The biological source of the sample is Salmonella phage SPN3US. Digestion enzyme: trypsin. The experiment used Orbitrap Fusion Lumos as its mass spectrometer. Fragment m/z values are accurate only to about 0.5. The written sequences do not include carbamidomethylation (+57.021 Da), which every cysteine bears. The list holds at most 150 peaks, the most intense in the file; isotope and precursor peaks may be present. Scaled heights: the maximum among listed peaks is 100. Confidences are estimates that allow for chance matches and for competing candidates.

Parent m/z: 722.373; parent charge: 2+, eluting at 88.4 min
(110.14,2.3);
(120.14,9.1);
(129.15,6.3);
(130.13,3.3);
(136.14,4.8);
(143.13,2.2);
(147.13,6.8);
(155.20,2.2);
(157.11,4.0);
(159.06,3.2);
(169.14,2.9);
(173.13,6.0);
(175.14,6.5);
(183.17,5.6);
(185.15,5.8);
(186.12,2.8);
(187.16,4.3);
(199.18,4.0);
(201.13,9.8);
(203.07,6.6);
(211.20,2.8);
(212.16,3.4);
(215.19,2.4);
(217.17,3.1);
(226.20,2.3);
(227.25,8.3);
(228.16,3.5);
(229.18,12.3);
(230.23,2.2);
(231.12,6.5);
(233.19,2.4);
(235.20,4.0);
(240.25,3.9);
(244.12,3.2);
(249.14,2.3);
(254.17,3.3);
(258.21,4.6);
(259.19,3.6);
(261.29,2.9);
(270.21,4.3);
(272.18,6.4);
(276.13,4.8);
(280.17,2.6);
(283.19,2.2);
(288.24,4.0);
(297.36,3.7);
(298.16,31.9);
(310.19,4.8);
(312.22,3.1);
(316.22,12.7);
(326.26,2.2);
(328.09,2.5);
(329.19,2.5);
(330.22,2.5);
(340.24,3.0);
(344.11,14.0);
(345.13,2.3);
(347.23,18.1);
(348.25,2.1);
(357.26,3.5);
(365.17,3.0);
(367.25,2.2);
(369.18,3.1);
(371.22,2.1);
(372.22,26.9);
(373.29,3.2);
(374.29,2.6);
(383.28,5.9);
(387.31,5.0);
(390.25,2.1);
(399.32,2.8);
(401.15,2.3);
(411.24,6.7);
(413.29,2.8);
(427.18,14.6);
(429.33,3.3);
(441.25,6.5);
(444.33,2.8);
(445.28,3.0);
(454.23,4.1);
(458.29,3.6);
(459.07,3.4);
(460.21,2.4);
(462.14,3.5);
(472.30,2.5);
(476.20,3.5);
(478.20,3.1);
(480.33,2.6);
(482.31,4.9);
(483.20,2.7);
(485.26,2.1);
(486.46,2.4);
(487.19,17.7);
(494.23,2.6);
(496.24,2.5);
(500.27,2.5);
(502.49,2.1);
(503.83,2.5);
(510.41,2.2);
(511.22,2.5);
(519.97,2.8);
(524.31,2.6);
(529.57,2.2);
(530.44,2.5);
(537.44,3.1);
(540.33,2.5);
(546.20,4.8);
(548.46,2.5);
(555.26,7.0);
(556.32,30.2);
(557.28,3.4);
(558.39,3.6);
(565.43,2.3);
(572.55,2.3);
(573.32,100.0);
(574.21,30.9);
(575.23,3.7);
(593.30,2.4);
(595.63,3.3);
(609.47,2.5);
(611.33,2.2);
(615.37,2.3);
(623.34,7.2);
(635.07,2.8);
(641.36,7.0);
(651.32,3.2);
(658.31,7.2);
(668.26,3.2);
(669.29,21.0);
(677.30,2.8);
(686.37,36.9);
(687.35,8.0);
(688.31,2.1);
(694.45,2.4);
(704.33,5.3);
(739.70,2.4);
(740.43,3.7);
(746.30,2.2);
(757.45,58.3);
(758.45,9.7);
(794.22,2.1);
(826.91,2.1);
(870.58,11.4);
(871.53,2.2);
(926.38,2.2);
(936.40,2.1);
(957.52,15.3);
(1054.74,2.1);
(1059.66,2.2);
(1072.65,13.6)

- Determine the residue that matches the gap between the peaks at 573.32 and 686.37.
  With a residue mass of 113.08, leucine or isoleucine (L/I) matches the gap of 113.05.

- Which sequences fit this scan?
  (-17.03)-QFIDSLALPEAEK (prob. 99%)

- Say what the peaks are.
  y1 +K: 147.13
y2 +E: 276.13
y3 +A: 347.23
y4 +E: 476.20
y5 +P: 573.32
y6 +L: 686.37
y7 +A: 757.45
y8 +L: 870.58
y9 +S: 957.52
y10 +D: 1072.65
b3 +(-17.03)-QFI: 372.22
b4 +D: 487.19
b7 +SLA: 758.45
y1-H2O: 129.15
y2-H2O: 258.21
y3-NH3: 330.22
y4-H2O: 458.29
y5-H2O: 555.26
a2: 231.12
a3 or y6++: 344.11
b5-H2O or y5-NH3: 556.32
b6-H2O or y6-NH3: 669.29
Imm-F: 120.14
b3 isotope: 373.29

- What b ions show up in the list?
  b3, b4 and b7.

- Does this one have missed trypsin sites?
  The peptide contains none.